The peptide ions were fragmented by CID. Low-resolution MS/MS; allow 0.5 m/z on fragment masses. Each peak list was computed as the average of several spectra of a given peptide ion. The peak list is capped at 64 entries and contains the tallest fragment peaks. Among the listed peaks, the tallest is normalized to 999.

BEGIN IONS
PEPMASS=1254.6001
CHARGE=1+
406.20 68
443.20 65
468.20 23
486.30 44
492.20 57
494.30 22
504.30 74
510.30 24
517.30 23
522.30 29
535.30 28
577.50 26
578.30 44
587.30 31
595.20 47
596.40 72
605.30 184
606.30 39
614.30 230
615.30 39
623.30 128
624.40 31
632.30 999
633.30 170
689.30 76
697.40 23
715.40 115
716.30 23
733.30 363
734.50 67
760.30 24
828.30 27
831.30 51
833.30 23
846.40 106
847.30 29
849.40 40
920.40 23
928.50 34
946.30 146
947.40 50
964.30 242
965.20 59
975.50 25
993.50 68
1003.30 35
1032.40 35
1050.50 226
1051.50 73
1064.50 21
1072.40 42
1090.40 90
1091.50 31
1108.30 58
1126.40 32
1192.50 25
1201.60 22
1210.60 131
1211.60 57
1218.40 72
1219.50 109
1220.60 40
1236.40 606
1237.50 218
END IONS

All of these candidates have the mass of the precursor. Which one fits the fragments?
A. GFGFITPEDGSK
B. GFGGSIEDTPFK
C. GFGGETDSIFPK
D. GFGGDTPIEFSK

A, namely GFGFITPEDGSK. Matches (b and y ions) = 12 for A, 6 for B, 4 for C and 7 for D.

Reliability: almost certain
Peak assignments:
605.30,b6-H2O
606.30,b6-H2O+i
614.30,y6-H2O
615.30,y6-H2O+i
623.30,b6
624.40,b6+i
632.30,y6
633.30,y6+i
715.40,y7-H2O
716.30,y7-H2O+i
733.30,y7
846.40,y8
847.30,y8+i
946.30,b9-H2O
947.40,b9-H2O+i
964.30,b9
965.20,b9+i
1050.50,y10
1051.50,y10+i
1090.40,b11-H2O
1091.50,b11-H2O+i
1236.40,precursor-H2O